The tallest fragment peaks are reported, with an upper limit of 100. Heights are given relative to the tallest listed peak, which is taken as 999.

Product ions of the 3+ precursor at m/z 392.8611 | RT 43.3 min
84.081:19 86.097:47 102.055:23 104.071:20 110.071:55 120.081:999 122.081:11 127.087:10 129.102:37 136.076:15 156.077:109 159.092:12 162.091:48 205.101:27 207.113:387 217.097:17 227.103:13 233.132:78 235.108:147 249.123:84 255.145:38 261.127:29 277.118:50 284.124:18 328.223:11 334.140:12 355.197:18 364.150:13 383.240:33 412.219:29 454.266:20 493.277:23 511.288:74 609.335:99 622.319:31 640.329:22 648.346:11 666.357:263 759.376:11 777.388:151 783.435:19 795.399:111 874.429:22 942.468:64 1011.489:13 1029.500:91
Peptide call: FSFEGPEKVH (near certain)
Intensity explained: 84%
Cleavages seen: 8 of 9
Identified fragments:
156.077 → y(1)
255.145 → y(2)
383.240 → y(3)
609.335 → y(5)
666.357 → y(6)
795.399 → y(7)
942.468 → y(8)
1029.500 → y(9)
235.108 → b(2)
648.346 → y(6)-H2O
777.388 → y(7)-H2O
1011.489 → y(9)-H2O
217.097 → b(2)-H2O
207.113 → a(2)
227.103 → internal PE
249.123 → internal FE-CO
277.118 → internal FE
284.124 → internal EGP
334.140 → internal FEG
355.197 → internal PEK
364.150 → internal SFE
412.219 → internal GPEK
454.266 → internal PEKV
84.081 → imm K-NH3
102.055 → imm E
110.071 → imm H
120.081 → imm F

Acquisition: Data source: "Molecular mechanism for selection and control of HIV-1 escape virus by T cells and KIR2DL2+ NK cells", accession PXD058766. Organisms in this study: Homo sapiens and Human immunodeficiency virus 1. The sample: strain: CD4.221-C*12:02; material: B lymphoblastoid cells; treatment: HIV-1 NL4-3 PolV472A infection; genotype: virus Pol V472A mutant; time: 3 days post infection; extract: HLA class I peptides (W6/32 immunoprecipitation); fraction: even fraction pool. The peptides were measured without protease digestion. Measurements were performed with Q Exactive HF as the instrument.